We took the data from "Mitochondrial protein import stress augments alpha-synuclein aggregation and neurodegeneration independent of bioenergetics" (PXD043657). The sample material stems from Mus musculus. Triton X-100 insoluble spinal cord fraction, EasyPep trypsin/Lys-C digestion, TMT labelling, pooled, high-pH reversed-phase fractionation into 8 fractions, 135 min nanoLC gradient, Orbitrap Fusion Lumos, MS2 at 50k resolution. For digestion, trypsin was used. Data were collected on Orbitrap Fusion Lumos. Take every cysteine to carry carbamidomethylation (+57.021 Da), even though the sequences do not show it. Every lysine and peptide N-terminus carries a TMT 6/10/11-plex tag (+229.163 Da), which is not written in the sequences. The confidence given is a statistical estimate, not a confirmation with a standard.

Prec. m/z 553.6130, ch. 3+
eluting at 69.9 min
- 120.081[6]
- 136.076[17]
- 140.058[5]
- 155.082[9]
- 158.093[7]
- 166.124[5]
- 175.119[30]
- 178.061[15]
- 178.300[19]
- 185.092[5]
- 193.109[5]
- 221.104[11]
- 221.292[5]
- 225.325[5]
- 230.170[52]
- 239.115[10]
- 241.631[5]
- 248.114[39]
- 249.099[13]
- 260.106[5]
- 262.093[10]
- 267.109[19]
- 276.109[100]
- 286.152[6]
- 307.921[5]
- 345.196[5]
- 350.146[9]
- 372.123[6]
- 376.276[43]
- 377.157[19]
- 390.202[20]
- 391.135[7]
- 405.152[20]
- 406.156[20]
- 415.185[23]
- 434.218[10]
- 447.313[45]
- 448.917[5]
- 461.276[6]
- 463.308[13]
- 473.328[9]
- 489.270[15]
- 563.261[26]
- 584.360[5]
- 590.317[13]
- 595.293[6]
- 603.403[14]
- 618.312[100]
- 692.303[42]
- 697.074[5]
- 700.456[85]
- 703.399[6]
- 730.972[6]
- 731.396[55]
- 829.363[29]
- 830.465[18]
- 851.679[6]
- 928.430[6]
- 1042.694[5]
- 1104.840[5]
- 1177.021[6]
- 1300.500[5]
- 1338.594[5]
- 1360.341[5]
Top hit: CVELVHEEMQR [confident, 99%]
Formula: C66[13C]4H116N19[15N]O22S2
Monoisotopic mass: 1657.8119 Da
Error: +3.2 ppm
Intensity explained: 41%
From protein: Dynamin-1-like protein (Dnm1l, Q8K1M6)
Protein's organism: Mus musculus
Fragment assignments:
| m/z | ion |
|---|---|
| 158.093 | y1-NH3 |
| 175.119 | y1 |
| 230.170 | intact tag |
| 286.152 | y2-NH3 |
| 390.202 | b1 |
| 415.185 | y6(2+) |
| 434.218 | y3 |
| 461.276 | a2 |
| 489.270 | b2 |
| 563.261 | y4 |
| 590.317 | a3 |
| 618.312 | b3 |
| 692.303 | y5 |
| 703.399 | a4 |
| 731.396 | b4 |
| 829.363 | y6 |
| 830.465 | b5 |
| 928.430 | y7 |